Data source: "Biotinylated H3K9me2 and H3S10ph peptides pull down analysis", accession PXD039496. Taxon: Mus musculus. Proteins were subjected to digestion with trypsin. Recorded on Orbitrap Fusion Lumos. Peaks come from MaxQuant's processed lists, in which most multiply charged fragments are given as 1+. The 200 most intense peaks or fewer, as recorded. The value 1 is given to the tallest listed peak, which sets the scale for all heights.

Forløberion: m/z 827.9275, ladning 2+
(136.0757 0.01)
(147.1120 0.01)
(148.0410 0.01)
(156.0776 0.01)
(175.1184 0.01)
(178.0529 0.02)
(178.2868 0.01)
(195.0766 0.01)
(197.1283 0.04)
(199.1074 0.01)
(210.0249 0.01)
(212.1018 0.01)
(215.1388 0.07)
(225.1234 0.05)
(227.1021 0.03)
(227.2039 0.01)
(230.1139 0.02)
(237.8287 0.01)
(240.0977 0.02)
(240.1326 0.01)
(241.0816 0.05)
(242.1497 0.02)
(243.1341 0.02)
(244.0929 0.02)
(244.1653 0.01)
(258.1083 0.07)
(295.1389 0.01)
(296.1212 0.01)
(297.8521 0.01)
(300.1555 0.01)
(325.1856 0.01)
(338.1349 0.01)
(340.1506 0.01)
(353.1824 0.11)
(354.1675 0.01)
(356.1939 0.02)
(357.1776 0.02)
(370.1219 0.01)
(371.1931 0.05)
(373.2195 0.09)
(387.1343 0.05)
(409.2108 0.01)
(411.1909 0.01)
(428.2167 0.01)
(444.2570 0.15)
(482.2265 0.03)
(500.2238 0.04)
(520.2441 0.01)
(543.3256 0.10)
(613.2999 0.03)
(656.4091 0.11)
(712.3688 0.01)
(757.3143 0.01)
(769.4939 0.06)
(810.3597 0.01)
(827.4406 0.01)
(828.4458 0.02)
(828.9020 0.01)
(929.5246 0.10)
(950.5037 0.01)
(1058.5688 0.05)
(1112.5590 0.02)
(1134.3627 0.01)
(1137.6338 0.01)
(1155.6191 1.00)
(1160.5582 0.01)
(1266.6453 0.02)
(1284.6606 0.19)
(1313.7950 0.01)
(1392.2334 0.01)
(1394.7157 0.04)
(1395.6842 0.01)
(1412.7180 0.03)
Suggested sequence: ELQEPEC[Carbamidomethyl]IIVAPTR (confidence 0.99)
Modifications: carbamidomethylation on C7
Chemical formula: C71H119N19O24S
Calculated monoisotopic mass: 1653.8396 Da
Bond coverage: 11 of 13
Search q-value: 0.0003
Protein match: ATP-dependent RNA helicase DDX4 (Ddx4, Q61496)
Organism: Mus musculus
Neutral mass: 1653.840 Da
Order not fixed by the main ion series: E1-L2, P12-T13
Ions assigned:
175.1184	y1
199.1074	internal-PT
215.1388	a2
225.1234	b2-H2O
227.1021	internal-EP
230.1139	internal-QE-CO
240.0977	internal-QE-H2O
242.1497	internal-LQ
243.1341	b2
258.1083	internal-QE
353.1824	b3-H2O
354.1675	b3-NH3
356.1939	y3-NH3
371.1931	b3
373.2195	y3
387.1343	internal-PEC[Carbamidomethyl]
444.2570	y4
482.2265	b4-H2O
543.3256	y5
613.2999	internal-PEC[Carbamidomethyl]II
656.4091	y6
712.3688	internal-PEC[Carbamidomethyl]IIV
769.4939	y7
929.5246	y8
1058.5688	y9
1155.6191	y10
1266.6453	y11-H2O
1284.6606	y11
1394.7157	y12-H2O
1395.6842	y12-NH3
1412.7180	y12